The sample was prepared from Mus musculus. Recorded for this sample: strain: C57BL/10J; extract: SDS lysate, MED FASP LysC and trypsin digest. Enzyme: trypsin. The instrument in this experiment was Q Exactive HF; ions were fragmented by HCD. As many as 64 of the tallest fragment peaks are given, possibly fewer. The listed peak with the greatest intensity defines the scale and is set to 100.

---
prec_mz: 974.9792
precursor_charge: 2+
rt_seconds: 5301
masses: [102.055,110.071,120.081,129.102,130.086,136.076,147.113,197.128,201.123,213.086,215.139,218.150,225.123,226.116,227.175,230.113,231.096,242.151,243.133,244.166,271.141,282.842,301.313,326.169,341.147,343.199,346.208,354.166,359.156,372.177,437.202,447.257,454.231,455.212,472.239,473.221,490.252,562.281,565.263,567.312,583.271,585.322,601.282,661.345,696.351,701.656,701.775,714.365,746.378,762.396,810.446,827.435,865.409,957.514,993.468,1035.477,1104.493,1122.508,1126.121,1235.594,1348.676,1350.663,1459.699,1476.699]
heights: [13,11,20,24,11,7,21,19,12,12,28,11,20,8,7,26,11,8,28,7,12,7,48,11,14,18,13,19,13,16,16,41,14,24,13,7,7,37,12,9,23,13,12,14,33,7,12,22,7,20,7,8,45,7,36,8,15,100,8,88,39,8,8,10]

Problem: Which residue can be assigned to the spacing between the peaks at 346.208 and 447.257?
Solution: With a residue mass of 101.048, threonine (T) matches the gap of 101.049.

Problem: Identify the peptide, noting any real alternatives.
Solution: ELETQLLEQCTVDTGAAK, 0.99

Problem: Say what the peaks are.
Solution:
102.055 → a1
129.102 → y1-18
130.086 → y1-17
147.113 → y1
201.123 → y2-17
213.086 → internal ET-18
215.139 → a2
218.150 → y2
225.123 → b2-18
227.175 → internal LL
230.113 → internal TQ
231.096 → internal ET
242.151 → internal QL
243.133 → b2
341.147 → internal ETQ-18
343.199 → internal TQL
346.208 → y4
354.166 → b3-18
359.156 → internal ETQ
372.177 → b3
447.257 → y5
455.212 → b4-18
472.239 → internal LETQ
473.221 → b4
562.281 → y6
583.271 → b5-18
601.282 → b5
661.345 → y7
696.351 → b6-18
714.365 → b6
762.396 → y8
865.409 → y9
993.468 → y10
1104.493 → y11-18
1122.508 → y11
1235.594 → y12
1348.676 → y13
1459.699 → y14-17

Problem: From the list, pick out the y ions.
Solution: y1, y2, y4, y5, y6, y7, y8, y9, y10, y11, y12 and y13.

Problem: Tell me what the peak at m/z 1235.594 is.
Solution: m/z 1235.594 = y12; the last 12 residues (LEQCTVDTGAAK), charge 1+.

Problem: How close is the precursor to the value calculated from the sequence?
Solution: Theoretical m/z 974.9802; mass error -1.1 ppm.